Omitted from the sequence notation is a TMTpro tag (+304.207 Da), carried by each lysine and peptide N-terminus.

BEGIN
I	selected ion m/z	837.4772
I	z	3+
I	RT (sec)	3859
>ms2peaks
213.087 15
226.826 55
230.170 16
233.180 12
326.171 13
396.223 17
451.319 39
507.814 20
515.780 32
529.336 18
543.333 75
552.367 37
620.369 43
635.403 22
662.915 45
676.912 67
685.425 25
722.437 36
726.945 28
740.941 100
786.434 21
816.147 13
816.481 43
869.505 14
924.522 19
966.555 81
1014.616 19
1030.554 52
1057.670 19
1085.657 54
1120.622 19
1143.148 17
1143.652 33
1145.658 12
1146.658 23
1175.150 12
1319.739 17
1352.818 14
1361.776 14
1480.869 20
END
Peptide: GKYGAPGLQPFSM(+15.99)TK
Probability correct: 99%
Alternative assignments: none
PTMs: oxidation on M13
Monoisotopic mass: 2509.4185 Da
Share of listed intensity explained: 66%
Bonds covered: 8 of 14
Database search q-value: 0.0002
Source protein: Copper-containing nitrite reductase (Bd2608, Q6MK08)
Taxon: Bdellovibrio bacteriovorus
Order taken from the database: G1-G4, P6-G7, P10-F11, S12-M13
Annotated peaks: 396.223 internal PGLQ; 451.319 y1; 507.814 b4²⁺; 515.780 y6²⁺; 543.333 b5²⁺; 552.367 y2; 620.369 b7²⁺; 635.403 y3-CH4SO; 676.912 b8²⁺; 722.437 y4-CH4SO; 740.941 b9²⁺; 786.434 y4; 816.147 prec-CH4SO³⁺; 869.505 y5-CH4SO; 966.555 y6-CH4SO; 1014.616 b4; 1030.554 y6; 1057.670 a5; 1085.657 b5; 1352.818 b8; 1361.776 y10-CH4SO; 1480.869 b9

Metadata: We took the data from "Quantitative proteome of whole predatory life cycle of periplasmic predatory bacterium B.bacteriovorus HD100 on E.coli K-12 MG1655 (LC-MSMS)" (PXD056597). The sample was taken from Bdellovibrio bacteriovorus HD100. Sample details: strain: HD100 and K-12 MG1655; material: cell pellet; genotype: wild type; medium: Ca/HEPES buffer. The proteins underwent trypsin digestion. These spectra were measured on Orbitrap Fusion Lumos.